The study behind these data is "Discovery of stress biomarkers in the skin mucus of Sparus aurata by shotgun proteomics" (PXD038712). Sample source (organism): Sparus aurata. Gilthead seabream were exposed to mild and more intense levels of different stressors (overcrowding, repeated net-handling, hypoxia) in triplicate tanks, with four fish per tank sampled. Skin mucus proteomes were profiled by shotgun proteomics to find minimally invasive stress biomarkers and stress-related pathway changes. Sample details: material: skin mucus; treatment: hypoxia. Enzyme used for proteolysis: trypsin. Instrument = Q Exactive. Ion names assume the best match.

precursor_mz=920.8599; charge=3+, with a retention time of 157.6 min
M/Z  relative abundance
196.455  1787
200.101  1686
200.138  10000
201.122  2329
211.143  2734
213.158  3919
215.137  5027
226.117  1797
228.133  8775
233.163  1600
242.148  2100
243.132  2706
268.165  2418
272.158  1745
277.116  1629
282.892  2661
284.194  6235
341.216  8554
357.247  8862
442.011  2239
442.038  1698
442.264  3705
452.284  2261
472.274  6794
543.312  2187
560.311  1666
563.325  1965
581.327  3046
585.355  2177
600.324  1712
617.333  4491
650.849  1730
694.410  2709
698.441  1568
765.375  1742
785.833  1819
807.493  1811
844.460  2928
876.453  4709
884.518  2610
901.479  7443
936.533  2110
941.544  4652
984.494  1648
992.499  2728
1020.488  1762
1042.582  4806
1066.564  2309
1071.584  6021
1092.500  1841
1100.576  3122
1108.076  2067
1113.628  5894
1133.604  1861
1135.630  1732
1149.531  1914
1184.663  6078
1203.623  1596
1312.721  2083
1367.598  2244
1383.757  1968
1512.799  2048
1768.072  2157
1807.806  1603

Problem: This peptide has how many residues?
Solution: It contains 26 residues.

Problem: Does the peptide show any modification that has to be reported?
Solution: None to report.

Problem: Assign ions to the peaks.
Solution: 357.247 [y3 +PIK], 472.274 [y4 +D], 585.355 [y5 +I], 698.441 [y6 +I], 884.518 [y7 +W], 941.544 [y8 +G], 1042.582 [y9 +T], 1113.628 [y10 +A], 1184.663 [y11 +A], 1312.721 [y12 +Q], 1383.757 [y13 +A], 1512.799 [y14 +E], 228.133 [b2 +NL], 341.216 [b3 +L], 442.264 [b4 +T], 200.138 [a2], 242.148 [int. GIA], 268.165 [int. PGI], 452.284 [int. PGIAL], 581.327 [int. PGIALE]

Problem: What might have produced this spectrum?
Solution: NLLTPGIALELLEAQAATGWIIDPIK (0.99)

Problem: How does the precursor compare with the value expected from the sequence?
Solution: The theoretical value, m/z 920.8564, yields a relative error of +3.8 ppm.

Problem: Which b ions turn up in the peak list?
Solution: b2, b3 and b4.